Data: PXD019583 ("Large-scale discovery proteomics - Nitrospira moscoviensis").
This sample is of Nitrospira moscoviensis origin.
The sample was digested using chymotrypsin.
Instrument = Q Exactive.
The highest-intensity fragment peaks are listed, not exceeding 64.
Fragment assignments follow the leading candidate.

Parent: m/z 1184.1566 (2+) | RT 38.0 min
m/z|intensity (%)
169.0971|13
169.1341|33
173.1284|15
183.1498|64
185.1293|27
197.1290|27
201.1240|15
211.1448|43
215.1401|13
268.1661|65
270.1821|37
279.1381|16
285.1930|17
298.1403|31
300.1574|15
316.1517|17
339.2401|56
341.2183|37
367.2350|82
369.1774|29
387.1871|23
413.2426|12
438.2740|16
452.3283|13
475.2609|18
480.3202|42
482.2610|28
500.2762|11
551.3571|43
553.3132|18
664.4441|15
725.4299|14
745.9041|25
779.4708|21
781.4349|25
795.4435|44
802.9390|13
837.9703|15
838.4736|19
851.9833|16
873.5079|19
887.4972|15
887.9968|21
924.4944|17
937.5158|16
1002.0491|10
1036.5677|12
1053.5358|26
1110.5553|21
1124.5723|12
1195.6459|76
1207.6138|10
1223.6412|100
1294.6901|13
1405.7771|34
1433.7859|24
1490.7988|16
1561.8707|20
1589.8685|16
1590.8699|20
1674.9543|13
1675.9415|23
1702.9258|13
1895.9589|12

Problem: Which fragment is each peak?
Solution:
197.1290 b2 +VP
268.1661 b3 +A
553.3132 b5 +ER
795.4435 b7 +NK
924.4944 b8 +E
1053.5358 b9 +E
1110.5553 b10 +G
1223.6412 b11 +L
1433.7859 b13 +PI
1490.7988 b14 +G
745.9041 b14^2
1589.8685 b15 +V
851.9833 b16^2 +I
887.4972 b17^2 +A
169.1341 a2
1195.6459 a11
1405.7771 a13
1561.8707 a15
270.1821 int IGV
298.1403 int PAE
300.1574 int EGL
316.1517 int IDS
341.2183 int GVIA
367.2350 int PIGV
369.1774 int KEE-H2O
387.1871 int KEE
413.2426 int IAID
480.3202 int PIGVI
551.3571 int PIGVIA
887.9968 b17^2 isotope
1590.8699 b15 isotope

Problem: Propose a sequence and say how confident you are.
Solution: {"VPAERNKEEGLPIGVIAIDSIF": 0.99}

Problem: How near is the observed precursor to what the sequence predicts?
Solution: We calculate m/z 1184.1496, so the error is +5.9 ppm.

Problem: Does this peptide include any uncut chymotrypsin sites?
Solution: No site was missed.